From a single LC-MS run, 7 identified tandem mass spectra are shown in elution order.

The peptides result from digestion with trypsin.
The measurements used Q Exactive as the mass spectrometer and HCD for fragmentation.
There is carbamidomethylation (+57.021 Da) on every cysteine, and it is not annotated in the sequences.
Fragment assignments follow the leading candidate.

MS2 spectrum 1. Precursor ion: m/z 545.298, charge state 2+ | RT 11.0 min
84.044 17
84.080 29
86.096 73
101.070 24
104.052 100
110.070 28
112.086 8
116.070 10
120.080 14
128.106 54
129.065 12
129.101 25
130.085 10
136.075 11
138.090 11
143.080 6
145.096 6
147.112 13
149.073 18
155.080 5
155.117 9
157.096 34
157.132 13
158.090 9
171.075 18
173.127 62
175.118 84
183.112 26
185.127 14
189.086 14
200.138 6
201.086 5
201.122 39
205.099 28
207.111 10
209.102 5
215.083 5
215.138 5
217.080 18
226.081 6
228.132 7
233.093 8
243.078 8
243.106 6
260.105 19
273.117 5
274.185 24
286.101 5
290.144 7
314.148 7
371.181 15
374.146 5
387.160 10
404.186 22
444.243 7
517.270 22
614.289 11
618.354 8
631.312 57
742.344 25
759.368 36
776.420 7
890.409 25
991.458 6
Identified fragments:
84.044 → imm(E-H2O)
86.096 → imm(L/I)
112.086 → imm(R-NH3)
157.132 → a2
158.090 → y1-NH3
175.118 → y1
185.127 → b2
618.354 → y6
776.420 → y8
Sequences that fit: {"IAESAGTTLAR": "90%"}
Probable second peptide in the scan: VTMQNLNDR/2 at m/z 545.77, with b2 201.122, y2 290.144, y3 404.186, y4 517.270, y5 631.312, y7 890.409, y8 991.458

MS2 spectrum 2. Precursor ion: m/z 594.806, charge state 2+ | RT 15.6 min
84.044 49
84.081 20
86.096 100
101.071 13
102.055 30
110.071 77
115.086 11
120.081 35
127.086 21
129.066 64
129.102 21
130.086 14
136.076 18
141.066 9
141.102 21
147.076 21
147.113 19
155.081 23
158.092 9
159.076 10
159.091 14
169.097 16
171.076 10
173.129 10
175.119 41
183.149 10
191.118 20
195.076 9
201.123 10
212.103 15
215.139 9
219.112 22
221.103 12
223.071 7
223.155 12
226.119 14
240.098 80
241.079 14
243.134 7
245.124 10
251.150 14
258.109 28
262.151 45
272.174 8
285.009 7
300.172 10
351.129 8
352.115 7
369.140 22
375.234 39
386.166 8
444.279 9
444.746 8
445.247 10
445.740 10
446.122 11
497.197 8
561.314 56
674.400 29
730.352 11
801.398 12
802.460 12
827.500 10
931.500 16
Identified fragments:
84.044 → imm(E-H2O)
86.096 → imm(L/I)
101.071 → imm(Q)
102.055 → a1
158.092 → y1-NH3
159.091 → imm(W)
173.129 → internal IS-CO
175.119 → y1
201.123 → internal IS
240.098 → b2-H2O
241.079 → b2-NH3
245.124 → y2-NH3
258.109 → b2
262.151 → y2
272.174 → internal LW-CO
300.172 → internal LW
369.140 → b3-H2O
375.234 → y3
386.166 → internal QEQ
497.197 → b4-H2O
561.314 → y4
674.400 → y5
802.460 → y6
931.500 → y7
Sequences that fit: {"EQEQLWISR": "99%"}

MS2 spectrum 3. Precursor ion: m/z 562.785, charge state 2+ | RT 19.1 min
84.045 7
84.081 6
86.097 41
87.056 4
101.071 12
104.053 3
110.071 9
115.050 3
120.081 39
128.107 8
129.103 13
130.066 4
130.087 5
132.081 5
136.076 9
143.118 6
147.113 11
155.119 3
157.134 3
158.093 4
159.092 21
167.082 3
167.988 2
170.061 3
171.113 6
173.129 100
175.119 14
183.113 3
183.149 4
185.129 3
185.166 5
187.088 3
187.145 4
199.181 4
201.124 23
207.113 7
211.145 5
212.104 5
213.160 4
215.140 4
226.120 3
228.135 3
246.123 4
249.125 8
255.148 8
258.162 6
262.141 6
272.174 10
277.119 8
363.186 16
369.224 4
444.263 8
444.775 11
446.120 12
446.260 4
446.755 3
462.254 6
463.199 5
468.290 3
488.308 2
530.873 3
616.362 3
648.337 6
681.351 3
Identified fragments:
84.045 → imm(E-H2O)
84.081 → imm(K-NH3)
120.081 → imm(F)
129.103 → y1-H2O
130.087 → y1-NH3
147.113 → y1
159.092 → imm(W)
173.129 → a2
183.113 → b2-H2O
201.124 → b2
249.125 → internal FE-CO
262.141 → y2
277.119 → internal FE
363.186 → y3
462.254 → y4
463.199 → internal FEW
648.337 → y5
Sequences that fit: {"TVFEWVTDK": "99%"}

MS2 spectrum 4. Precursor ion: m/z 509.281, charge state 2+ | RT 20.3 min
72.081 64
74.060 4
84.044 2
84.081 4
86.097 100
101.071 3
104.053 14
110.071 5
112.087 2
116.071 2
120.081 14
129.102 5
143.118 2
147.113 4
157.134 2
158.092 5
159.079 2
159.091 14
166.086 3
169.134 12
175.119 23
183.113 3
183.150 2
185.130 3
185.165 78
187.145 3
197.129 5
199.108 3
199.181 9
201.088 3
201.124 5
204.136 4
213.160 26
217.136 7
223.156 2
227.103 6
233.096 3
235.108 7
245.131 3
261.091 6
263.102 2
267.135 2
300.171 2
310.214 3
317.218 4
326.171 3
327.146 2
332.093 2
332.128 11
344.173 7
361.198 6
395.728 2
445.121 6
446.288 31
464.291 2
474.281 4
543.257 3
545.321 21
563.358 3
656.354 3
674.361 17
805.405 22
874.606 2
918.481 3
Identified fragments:
72.081 → imm(V)
84.044 → imm(E-H2O)
86.097 → imm(L/I)
104.053 → imm(M)
112.087 → imm(R-NH3)
157.134 → internal AL-CO
158.092 → y1-NH3
159.091 → imm(W)
175.119 → y1
185.130 → internal AL
185.165 → a2
201.088 → internal EA
213.160 → b2
217.136 → internal LM-CO
233.096 → internal ME-CO
245.131 → internal LM
261.091 → internal ME
300.171 → internal LW
332.128 → internal MEA
344.173 → y2-NH3
361.198 → y2
474.281 → y3
545.321 → y4
656.354 → y5-H2O
674.361 → y5
805.405 → y6
918.481 → y7
Sequences that fit: {"VLMEALWR": "99%"}

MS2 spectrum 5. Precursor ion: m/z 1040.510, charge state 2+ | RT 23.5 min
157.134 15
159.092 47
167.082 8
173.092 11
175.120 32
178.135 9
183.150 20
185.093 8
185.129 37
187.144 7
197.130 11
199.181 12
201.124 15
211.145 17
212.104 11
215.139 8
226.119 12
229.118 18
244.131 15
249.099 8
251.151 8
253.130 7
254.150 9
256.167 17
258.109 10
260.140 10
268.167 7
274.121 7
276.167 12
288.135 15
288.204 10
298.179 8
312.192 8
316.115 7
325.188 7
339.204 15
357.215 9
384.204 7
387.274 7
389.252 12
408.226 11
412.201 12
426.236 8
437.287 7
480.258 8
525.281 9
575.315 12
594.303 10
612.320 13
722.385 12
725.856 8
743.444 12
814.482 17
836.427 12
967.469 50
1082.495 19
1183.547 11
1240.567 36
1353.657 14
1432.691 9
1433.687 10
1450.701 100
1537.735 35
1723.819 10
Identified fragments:
157.134 → a2
159.092 → imm(W)
167.082 → internal SP-H2O
173.092 → internal AT
175.120 → y1
183.150 → internal PL-CO
185.093 → internal SP
185.129 → b2
187.144 → internal IT-CO
197.130 → internal IT-H2O
211.145 → internal PL
215.139 → internal IT
226.119 → internal AAT-H2O
244.131 → internal AAT
256.167 → b3
260.140 → internal TW-CO
268.167 → internal PLG
274.121 → internal WS
276.167 → y2
288.135 → internal TW
298.179 → internal SPL
339.204 → b4-H2O
357.215 → b4
389.252 → y3
525.281 → b5-H2O
575.315 → y5
612.320 → b6-H2O
722.385 → y6
725.856 → y13++
836.427 → y7
967.469 → y8
1082.495 → y9
1183.547 → y10
1240.567 → y11
1353.657 → y12
1432.691 → y13-H2O
1433.687 → y13-NH3
1450.701 → y13
1537.735 → y14
1723.819 → y15
Sequences that fit: {"IAATWSPLGTDMNFGEITR": "99%"}

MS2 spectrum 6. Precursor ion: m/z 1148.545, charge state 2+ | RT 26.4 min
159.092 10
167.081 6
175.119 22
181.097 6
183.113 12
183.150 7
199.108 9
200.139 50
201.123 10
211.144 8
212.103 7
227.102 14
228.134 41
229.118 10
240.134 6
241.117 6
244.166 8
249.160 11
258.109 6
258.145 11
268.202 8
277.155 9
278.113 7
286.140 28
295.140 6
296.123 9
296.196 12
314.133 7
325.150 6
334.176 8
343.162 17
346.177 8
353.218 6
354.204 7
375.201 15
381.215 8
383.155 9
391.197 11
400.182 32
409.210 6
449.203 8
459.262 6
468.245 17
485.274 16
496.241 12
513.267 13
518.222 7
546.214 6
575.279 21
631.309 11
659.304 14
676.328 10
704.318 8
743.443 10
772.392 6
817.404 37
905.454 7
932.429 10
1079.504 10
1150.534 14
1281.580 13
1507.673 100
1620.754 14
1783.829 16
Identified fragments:
175.119 → y1
183.150 → internal LP-CO
199.108 → internal PE-CO
200.139 → a2
201.123 → internal ID-CO
211.144 → internal LP
227.102 → internal PE
228.134 → b2
229.118 → internal ID
249.160 → internal IY-CO
277.155 → internal IY
286.140 → internal IDG
325.150 → b3-H2O
334.176 → internal GIY
343.162 → b3
375.201 → y3
383.155 → b4-NH3
400.182 → b4
449.203 → internal DGIY
485.274 → a5
496.241 → b5-NH3
513.267 → b5
575.279 → y5
659.304 → b6-NH3
676.328 → b6
704.318 → y6
772.392 → b7-NH3
817.404 → y7
932.429 → y8
1079.504 → y9
1150.534 → y10
1281.580 → y11
1507.673 → y13
1620.754 → y14
1783.829 → y15
Sequences that fit: {"NIDGIYLPEMAFDIEAEAER": "99%"}

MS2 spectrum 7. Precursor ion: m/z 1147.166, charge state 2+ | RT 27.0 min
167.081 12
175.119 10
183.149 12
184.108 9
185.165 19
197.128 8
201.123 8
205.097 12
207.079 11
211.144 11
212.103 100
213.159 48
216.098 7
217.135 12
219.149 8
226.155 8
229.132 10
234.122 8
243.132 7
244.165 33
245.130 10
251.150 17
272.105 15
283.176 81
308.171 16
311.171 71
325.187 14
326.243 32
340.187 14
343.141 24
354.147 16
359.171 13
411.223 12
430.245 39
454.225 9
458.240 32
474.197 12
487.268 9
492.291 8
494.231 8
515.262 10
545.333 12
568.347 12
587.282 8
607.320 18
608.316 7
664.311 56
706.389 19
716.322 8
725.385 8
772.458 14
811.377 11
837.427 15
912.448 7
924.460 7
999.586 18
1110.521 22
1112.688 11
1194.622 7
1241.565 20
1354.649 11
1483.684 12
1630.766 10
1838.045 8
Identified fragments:
185.165 → a2
213.159 → b2
326.243 → b3
545.333 → y5
772.458 → y8
999.586 → y11
1112.688 → y12
Sequences that fit: {"VILMPLEASQVIGAVGGIGEIVK": "90%"}